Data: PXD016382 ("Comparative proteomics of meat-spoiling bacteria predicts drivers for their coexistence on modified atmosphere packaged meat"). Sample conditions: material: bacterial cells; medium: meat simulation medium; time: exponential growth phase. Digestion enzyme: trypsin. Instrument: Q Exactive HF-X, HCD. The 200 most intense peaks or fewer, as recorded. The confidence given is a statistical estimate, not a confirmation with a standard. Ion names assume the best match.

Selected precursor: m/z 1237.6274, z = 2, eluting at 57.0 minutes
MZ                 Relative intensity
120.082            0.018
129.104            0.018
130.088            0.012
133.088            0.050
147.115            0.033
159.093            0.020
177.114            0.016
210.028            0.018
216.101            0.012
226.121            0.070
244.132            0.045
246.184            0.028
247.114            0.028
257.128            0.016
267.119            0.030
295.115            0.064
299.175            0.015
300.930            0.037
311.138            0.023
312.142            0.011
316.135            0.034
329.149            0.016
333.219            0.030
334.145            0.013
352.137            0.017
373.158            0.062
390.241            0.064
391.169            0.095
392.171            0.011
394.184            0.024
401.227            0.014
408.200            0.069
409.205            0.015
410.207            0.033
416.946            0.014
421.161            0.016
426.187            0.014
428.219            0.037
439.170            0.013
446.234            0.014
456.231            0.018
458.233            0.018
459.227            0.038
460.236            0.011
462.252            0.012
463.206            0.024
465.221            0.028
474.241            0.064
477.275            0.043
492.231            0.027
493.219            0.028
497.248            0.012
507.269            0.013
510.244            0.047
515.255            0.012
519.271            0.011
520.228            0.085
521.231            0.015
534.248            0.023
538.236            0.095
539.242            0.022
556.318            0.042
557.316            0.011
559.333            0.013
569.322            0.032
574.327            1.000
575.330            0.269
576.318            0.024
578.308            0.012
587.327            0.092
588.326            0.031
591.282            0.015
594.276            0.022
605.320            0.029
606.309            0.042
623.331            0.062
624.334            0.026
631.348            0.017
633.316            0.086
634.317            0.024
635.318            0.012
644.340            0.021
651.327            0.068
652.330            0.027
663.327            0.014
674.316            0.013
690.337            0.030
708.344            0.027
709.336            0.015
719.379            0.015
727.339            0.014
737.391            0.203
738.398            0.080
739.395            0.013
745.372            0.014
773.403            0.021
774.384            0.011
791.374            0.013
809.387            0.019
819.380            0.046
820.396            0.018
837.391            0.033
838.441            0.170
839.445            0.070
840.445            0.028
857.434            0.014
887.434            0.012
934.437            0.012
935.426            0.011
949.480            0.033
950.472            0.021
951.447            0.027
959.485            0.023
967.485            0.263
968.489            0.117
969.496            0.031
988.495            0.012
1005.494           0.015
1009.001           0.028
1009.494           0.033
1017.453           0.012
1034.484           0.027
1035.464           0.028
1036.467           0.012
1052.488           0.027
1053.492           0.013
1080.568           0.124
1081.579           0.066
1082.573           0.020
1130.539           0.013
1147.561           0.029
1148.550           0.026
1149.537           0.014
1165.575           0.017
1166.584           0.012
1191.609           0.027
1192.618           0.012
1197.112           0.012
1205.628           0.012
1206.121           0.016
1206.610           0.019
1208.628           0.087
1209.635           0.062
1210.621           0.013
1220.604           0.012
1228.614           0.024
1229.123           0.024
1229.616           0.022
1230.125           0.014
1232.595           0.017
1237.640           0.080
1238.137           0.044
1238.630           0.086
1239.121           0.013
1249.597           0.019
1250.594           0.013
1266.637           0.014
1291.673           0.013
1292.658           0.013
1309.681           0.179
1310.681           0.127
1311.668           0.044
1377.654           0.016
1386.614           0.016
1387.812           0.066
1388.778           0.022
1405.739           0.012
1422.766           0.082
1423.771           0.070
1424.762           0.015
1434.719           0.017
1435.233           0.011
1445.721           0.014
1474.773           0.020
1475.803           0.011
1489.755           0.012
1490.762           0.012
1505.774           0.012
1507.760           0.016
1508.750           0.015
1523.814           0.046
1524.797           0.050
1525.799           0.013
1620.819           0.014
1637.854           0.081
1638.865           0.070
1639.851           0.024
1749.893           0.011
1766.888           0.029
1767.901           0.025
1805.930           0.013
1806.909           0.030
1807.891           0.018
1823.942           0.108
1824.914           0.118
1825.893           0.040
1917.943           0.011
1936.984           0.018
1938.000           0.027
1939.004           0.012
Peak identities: [(147.115, "y1 +K"), (246.184, "y2 +V"), (333.219, "y3 +S"), (390.241, "y4 +G"), (477.275, "y5 +S"), (574.327, "y6 +P"), (737.391, "y7 +Y"), (838.441, "y8 +T"), (967.485, "y9 +E"), (1080.568, "y10 +I"), (1208.628, "y11 +Q"), (1309.681, "y12 +T"), (1422.766, "y13 +L"), (1523.814, "y14 +T"), (1637.854, "y15 +N"), (1766.888, "y16 +E"), (1823.942, "y17 +G"), (1936.984, "y18 +L"), (244.132, "b3 +GSV"), (391.169, "b4 +M[Oxidation]"), (538.236, "b5 +F"), (651.327, "b6 +L"), (708.344, "b7 +G"), (837.391, "b8 +E"), (951.447, "b9 +N"), (1052.488, "b10 +T"), (1165.575, "b11 +L"), (1266.637, "b12 +T"), (1507.760, "b14 +QI"), (129.104, "y1-H2O"), (130.088, "y1-NH3"), (556.318, "y6-H2O"), (719.379, "y7-H2O"), (949.480, "y9-H2O"), (1191.609, "y11-NH3"), (1291.673, "y12-H2O"), (1292.658, "y12-NH3"), (1405.739, "y13-NH3"), (1620.819, "y15-NH3"), (1749.893, "y16-NH3"), (1805.930, "y17-H2O"), (1806.909, "y17-NH3"), (226.121, "b3-H2O"), (373.158, "b4-H2O"), (474.241, "b5-CH4SO"), (520.228, "b5-H2O"), (587.327, "b6-CH4SO"), (633.316, "b6-H2O"), (690.337, "b7-H2O"), (819.380, "b8-H2O"), (887.434, "b9-CH4SO"), (1034.484, "b10-H2O"), (1035.464, "b10-NH3"), (1147.561, "b11-H2O"), (1148.550, "b11-NH3"), (1249.597, "b12-NH3"), (1377.654, "b13-NH3"), (1489.755, "b14-H2O"), (510.244, "a5"), (623.331, "a6"), (1238.630, "a12"), (1205.628, "precursor-CH4SO^2+"), (1228.614, "precursor-H2O^2+"), (216.101, "int(NT)"), (247.114, "int(VM[Oxidation])"), (267.119, "int(M[Oxidation]F-CO)"), (295.115, "int(M[Oxidation]F)"), (316.135, "int(SVM[Oxidation]-H2O)"), (329.149, "int(PSGS)"), (334.145, "int(SVM[Oxidation])"), (394.184, "int(VM[Oxidation]F)"), (408.200, "int(M[Oxidation]FL)"), (428.219, "int(PSGSV)"), (458.233, "int(ENTL)"), (465.221, "int(M[Oxidation]FLG)"), (507.269, "int(VM[Oxidation]FL)"), (120.082, "imm F"), (392.171, "b4 iso1"), (409.205, "int(M[Oxidation]FL) iso1"), (521.231, "b5-H2O iso1"), (539.242, "b5 iso1"), (557.316, "y6-H2O iso1"), (575.330, "y6 iso1"), (588.326, "b6-CH4SO iso1"), (624.334, "a6 iso1"), (634.317, "b6-H2O iso1"), (635.318, "b6-H2O iso2"), (652.330, "b6 iso1"), (738.398, "y7 iso1"), (739.395, "y7 iso2"), (839.445, "y8 iso1"), (840.445, "y8 iso2"), (968.489, "y9 iso1"), (969.496, "y9 iso2"), (1036.467, "b10-NH3 iso1"), (1053.492, "b10 iso1"), (1081.579, "y10 iso1"), (1082.573, "y10 iso2"), (1166.584, "b11 iso1"), (1192.618, "y11-NH3 iso1"), (1206.121, "precursor-CH4SO^2+ iso1"), (1209.635, "y11 iso1"), (1229.123, "precursor-H2O^2+ iso1"), (1229.616, "precursor-H2O^2+ iso2"), (1230.125, "precursor-H2O^2+ iso3"), (1250.594, "b12-NH3 iso1"), (1310.681, "y12 iso1"), (1423.771, "y13 iso1"), (1490.762, "b14-H2O iso1"), (1638.865, "y15 iso1"), (1767.901, "y16 iso1"), (1938.000, "y18 iso1"), (1939.004, "y18 iso2")]
Proposed sequence: GSVM[Oxidation]FLGENTLTQIETYPSGSVK, 99%
PTMs: oxidation on M4; Chemical formula: C108H172N26O38S; Calculated mass: 2473.2047 Da; Mass error: +14.4 ppm; Intensity explained: 76%; Residues the ladder does not order: G1-V3